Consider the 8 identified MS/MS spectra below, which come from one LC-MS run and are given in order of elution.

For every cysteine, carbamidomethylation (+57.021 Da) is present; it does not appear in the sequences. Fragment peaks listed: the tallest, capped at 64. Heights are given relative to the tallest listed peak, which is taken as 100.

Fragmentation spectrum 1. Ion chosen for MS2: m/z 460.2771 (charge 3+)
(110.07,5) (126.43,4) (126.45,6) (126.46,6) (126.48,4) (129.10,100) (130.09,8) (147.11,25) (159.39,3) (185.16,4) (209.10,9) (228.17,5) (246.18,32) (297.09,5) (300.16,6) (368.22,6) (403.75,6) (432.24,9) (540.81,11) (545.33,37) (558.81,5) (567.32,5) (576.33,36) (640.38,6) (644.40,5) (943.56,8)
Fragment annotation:
147.11 → y1
246.18 → y2
432.24 → y4
545.33 → y5
644.40 → y6
943.56 → y9
540.81 → y10(2+)
576.33 → y11(2+)
640.38 → y12(2+)
228.17 → b2
368.22 → b7(2+)
567.32 → b11(2+)
129.10 → y1-H2O
130.09 → y1-NH3
558.81 → b11-NH3(2+)
209.10 → internal AH
300.16 → internal LGE
110.07 → immonium H
Top candidate: VKAHGNKVLGEVK [almost certain, 99%]
Chemical formula: C61H107N19O17
Matched intensity: 90%
Cleavages seen: 9 of 12
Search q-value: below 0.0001
Source protein: Citrate synthase (SMACR_05990, A0A8S8ZT26)

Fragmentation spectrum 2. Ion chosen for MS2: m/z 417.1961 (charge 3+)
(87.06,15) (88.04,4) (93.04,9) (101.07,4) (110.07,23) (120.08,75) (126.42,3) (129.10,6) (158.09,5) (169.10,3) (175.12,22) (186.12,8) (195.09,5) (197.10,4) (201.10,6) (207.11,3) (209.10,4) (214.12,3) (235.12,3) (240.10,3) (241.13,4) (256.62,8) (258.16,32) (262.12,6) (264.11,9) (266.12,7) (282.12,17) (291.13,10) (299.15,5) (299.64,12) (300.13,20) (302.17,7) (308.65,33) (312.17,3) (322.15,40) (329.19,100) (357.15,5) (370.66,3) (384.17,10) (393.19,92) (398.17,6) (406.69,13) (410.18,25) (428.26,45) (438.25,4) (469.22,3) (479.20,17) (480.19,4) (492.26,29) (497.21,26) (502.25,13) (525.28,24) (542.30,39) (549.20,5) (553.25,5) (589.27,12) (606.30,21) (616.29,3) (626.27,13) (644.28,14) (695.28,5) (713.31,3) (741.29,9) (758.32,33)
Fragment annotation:
175.12 → y1
322.15 → y2
393.19 → y3
197.10 → y3(2+)
492.26 → y4
606.30 → y5
282.12 → b3
410.18 → b4
497.21 → b5
644.28 → b6
758.32 → b7
158.09 → y1-NH3
258.16 → y2-CH4SO
329.19 → y3-CH4SO
428.26 → y4-CH4SO
542.30 → y5-CH4SO
589.27 → y5-NH3
264.11 → b3-H2O
479.20 → b5-H2O
480.19 → b5-NH3
240.10 → b5-H2O(2+)
626.27 → b6-H2O
741.29 → b7-NH3
370.66 → b7-H2O(2+)
469.22 → a5
616.29 → a6
186.12 → internal NV-CO
195.09 → internal GH
214.12 → internal NV
262.12 → internal FN
266.12 → internal HQ
87.06 → immonium N
101.07 → immonium Q
110.07 → immonium H
120.08 → immonium F
Top candidate: SGHQSFNVAM(ox)R [almost certain, 99%]
Chemical formula: C51H80N18O17S
Matched intensity: 76%
Cleavages seen: 8 of 10
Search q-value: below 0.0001
Source protein: Isocitrate dehydrogenase [NAD] subunit 1, mitochondrial (SMACR_01458, A0A8S8ZN47)

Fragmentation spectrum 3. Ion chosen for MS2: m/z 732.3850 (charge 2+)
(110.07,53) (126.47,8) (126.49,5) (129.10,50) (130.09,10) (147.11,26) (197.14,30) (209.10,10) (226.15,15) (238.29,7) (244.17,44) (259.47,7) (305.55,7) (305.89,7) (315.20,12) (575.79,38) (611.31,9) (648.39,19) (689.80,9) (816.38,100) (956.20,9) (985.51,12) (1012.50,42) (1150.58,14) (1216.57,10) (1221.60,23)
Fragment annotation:
147.11 → y1
244.17 → y2
315.20 → y3
648.39 → y6
816.38 → b7
1012.50 → b9
129.10 → y1-H2O
130.09 → y1-NH3
226.15 → y2-H2O
209.10 → internal HA
110.07 → immonium H
Top candidate: RNTSLEDPVHAPK [highly likely, 90%]
Chemical formula: C62H102N20O21
Matched intensity: 66%
Cleavages seen: 5 of 12
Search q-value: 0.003
Source protein: TATA-binding protein-associated factor mot1 (SMACR_02000, A0A8S8ZLZ6)

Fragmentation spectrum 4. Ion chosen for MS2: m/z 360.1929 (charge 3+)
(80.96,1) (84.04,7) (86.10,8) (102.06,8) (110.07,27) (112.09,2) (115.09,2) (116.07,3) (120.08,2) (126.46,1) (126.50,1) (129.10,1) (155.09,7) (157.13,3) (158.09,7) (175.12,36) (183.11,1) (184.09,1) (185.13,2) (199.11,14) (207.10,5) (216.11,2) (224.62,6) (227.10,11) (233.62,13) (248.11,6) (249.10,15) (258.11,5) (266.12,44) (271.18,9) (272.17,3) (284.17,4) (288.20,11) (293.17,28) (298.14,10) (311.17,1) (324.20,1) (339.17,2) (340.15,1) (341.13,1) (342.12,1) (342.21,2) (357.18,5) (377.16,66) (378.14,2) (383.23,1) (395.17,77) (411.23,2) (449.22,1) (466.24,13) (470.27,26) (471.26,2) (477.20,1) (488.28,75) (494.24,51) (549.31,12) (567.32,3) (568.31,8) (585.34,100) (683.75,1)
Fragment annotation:
175.12 → y1
288.20 → y2
488.28 → y4
585.34 → y5
293.17 → y5(2+)
471.26 → y8(2+)
266.12 → b2
395.17 → b3
494.24 → b4
158.09 → y1-NH3
271.18 → y2-NH3
342.21 → y3-NH3
470.27 → y4-H2O
567.32 → y5-H2O
568.31 → y5-NH3
284.17 → y5-H2O(2+)
248.11 → b2-H2O
249.10 → b2-NH3
377.16 → b3-H2O
378.14 → b3-NH3
477.20 → b4-NH3
466.24 → a4
157.13 → internal AL-CO
185.13 → internal AL
199.11 → internal PE-CO
227.10 → internal PE
258.11 → internal QE
298.14 → internal PEA
339.17 → internal QEV-H2O
357.18 → internal QEV
411.23 → internal PEAL
84.04 → immonium E-H2O
86.10 → immonium L/I
102.06 → immonium E
110.07 → immonium H
112.09 → immonium R-NH3
Top candidate: HQEVPEALR [almost certain, 99%]
Chemical formula: C46H75N15O15
Matched intensity: 90%
Cleavages seen: 7 of 8
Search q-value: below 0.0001
Source protein: Uncharacterized protein (SMACR_05977, A0A8S8ZUR8)

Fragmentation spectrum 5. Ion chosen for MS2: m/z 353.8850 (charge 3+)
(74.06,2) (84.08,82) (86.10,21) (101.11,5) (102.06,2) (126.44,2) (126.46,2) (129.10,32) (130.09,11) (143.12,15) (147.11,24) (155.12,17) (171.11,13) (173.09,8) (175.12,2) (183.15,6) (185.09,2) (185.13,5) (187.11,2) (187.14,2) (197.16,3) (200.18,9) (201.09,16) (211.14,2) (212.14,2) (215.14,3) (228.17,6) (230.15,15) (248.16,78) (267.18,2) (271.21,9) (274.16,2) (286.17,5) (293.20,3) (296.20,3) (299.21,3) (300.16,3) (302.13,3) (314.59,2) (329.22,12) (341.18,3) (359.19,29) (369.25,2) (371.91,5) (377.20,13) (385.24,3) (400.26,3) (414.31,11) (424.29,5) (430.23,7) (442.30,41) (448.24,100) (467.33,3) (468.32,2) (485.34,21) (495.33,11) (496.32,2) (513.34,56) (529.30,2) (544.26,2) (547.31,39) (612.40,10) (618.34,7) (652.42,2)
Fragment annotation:
147.11 → y1
74.06 → y1(2+)
248.16 → y2
377.20 → y3
448.24 → y4
547.31 → y5
274.16 → y5(2+)
618.34 → y6
228.17 → b2
329.22 → b3
442.30 → b4
513.34 → b5
612.40 → b6
129.10 → y1-H2O
130.09 → y1-NH3
230.15 → y2-H2O
359.19 → y3-H2O
430.23 → y4-H2O
529.30 → y5-H2O
211.14 → b2-NH3
424.29 → b4-H2O
495.33 → b5-H2O
496.32 → b5-NH3
101.11 → a1
200.18 → a2
414.31 → a4
485.34 → a5
143.12 → internal AV-CO
171.11 → internal AV
173.09 → internal AE-CO
185.13 → internal LA
187.14 → internal TL-CO
201.09 → internal AE
215.14 → internal TL
286.17 → internal TLA
300.16 → internal VAE
302.13 → internal AET
385.24 → internal VTLA
84.08 → immonium K-NH3
86.10 → immonium L/I
102.06 → immonium E
Top candidate: KVTLAVAETK [almost certain, 99%]
Chemical formula: C47H86N12O15
Matched intensity: 90%
Cleavages seen: 8 of 9
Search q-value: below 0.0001
Source protein: Nucleolar protein 58 (SMACR_08272, A0A8S8ZKM5)

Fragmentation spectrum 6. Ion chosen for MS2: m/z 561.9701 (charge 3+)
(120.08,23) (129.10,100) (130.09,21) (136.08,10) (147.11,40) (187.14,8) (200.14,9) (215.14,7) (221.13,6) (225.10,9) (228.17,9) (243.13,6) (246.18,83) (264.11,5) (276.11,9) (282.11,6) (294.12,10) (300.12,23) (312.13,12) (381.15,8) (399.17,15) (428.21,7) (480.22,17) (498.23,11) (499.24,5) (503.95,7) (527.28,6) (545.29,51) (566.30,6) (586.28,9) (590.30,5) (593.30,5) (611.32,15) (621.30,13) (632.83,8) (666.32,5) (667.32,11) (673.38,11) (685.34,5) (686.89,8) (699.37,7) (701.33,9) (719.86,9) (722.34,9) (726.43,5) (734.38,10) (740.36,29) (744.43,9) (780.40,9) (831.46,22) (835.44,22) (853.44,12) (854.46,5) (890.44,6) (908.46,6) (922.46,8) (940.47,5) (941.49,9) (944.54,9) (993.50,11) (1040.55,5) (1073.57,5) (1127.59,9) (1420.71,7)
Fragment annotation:
147.11 → y1
246.18 → y2
545.29 → y5
673.38 → y6
744.43 → y7
831.46 → y8
944.54 → y9
1073.57 → y10
686.89 → y13(2+)
503.95 → y14(3+)
312.13 → b3
399.17 → b4
498.23 → b5
611.32 → b6
740.36 → b7
853.44 → b8
940.47 → b9
719.86 → b14(2+)
129.10 → y1-H2O
130.09 → y1-NH3
228.17 → y2-H2O
527.28 → y5-H2O
294.12 → b3-H2O
381.15 → b4-H2O
480.22 → b5-H2O
593.30 → b6-H2O
722.34 → b7-H2O
835.44 → b8-H2O
922.46 → b9-H2O
993.50 → b10-H2O
1420.71 → b14-H2O
200.14 → internal AK
215.14 → internal LE-CO
225.10 → internal SH
243.13 → internal LE
282.11 → internal PSD-H2O
300.12 → internal PSD
428.21 → internal KPSD
Top candidate: SSHSVLELSAKPSDVK [almost certain, 99%]
Chemical formula: C72H122N20O26
Matched intensity: 76%
Cleavages seen: 12 of 15
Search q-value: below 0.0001
Source protein: rRNA biogenesis protein RRP5 (SMACR_00089, A0A8S8ZGI9)

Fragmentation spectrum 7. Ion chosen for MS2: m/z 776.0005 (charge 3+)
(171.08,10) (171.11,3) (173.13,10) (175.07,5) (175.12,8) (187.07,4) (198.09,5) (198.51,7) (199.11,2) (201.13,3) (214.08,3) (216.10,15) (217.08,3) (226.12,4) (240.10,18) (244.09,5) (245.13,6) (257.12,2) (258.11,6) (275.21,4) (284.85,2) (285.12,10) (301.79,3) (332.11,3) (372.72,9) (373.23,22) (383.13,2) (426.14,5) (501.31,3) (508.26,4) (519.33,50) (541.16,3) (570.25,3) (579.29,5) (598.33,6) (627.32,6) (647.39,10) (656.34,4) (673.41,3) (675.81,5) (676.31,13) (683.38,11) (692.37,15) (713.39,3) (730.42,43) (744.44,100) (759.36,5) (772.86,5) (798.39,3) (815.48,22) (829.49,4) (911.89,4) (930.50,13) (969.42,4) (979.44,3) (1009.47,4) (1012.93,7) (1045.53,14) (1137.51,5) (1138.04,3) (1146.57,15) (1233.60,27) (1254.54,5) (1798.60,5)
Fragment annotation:
275.21 → y2
519.33 → y4
647.39 → y6
744.44 → y7
372.72 → y7(2+)
815.48 → y8
930.50 → y9
1045.53 → y10
1146.57 → y11
1233.60 → y12
216.10 → b3
198.09 → b3-H2O
285.12 → b4-H2O
175.07 → internal SS
187.07 → internal DA
217.08 → internal TD
226.12 → internal APG
245.13 → internal PF
332.11 → internal TDD
373.23 → internal PFK
426.14 → internal YDM(ox)
541.16 → internal DYDM(ox)
598.33 → internal PGAPFK
Top candidate: AGSSSDYDM(ox)YSTDDAPGAPFKK [highly likely, 90%]
Chemical formula: C99H144N24O39S
Matched intensity: 58%
Cleavages seen: 10 of 21
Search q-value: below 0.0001
Source protein: Non-repetitive nucleoporin (SMACR_01145, A0A8S8ZP08)

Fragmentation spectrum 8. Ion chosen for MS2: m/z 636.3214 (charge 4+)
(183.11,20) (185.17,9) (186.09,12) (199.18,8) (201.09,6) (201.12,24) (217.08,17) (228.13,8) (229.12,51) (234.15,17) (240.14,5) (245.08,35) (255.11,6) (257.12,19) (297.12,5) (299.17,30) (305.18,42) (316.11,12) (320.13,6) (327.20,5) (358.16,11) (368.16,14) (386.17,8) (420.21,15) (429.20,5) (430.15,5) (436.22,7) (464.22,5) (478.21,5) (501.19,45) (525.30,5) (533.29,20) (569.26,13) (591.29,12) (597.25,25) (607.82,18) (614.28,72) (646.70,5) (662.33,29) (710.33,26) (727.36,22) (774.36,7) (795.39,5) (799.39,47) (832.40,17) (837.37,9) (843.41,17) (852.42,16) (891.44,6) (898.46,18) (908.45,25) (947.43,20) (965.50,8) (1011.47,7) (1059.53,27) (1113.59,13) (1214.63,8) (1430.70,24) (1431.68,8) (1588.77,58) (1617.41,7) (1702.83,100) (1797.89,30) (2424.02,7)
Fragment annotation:
234.15 → y2
305.18 → y3
420.21 → y4
533.29 → y5
662.33 → y6
799.39 → y7
898.46 → y8
1113.59 → y10
1214.63 → y11
607.82 → y11(2+)
1430.70 → y13
1588.77 → y15
1702.83 → y16
908.45 → y17(2+)
229.12 → b2
358.16 → b3
429.20 → b4
614.28 → b6
727.36 → b7
843.41 → y16-NH3(2+)
1797.89 → y17-H2O
597.25 → b6-NH3
710.33 → b7-NH3
201.12 → a2
186.09 → internal AN
201.09 → internal EA
217.08 → internal TD
228.13 → internal IN
245.08 → internal DE
257.12 → internal ANA
299.17 → internal NAI
316.11 → internal DEA
386.17 → internal EANA
Top candidate: IDEANAIINGTTDTSKVHELDASK [almost certain, 99%]
Chemical formula: C106H176N30O42
Matched intensity: 73%
Cleavages seen: 17 of 23
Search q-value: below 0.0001
Source protein: Branched-chain-amino-acid aminotransferase (SMACR_05595, A0A8S8ZEV9)

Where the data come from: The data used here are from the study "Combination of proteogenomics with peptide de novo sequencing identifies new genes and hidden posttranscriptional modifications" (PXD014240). Sample: Sordaria macrospora. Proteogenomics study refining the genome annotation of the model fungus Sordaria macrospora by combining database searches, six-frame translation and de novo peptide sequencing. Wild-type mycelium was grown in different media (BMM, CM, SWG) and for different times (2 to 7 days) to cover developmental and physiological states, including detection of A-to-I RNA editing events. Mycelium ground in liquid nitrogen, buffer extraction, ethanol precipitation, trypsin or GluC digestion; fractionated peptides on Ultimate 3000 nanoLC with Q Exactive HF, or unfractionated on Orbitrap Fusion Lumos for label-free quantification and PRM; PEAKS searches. Conditions of this sample: strain: R19027 (wild type); genotype: wild type; genome: PRJNA391581; material: mycelium; time: 7 days; medium: BMM liquid medium; method: trypsin digestion, pH 8. The enzyme used for digestion was trypsin.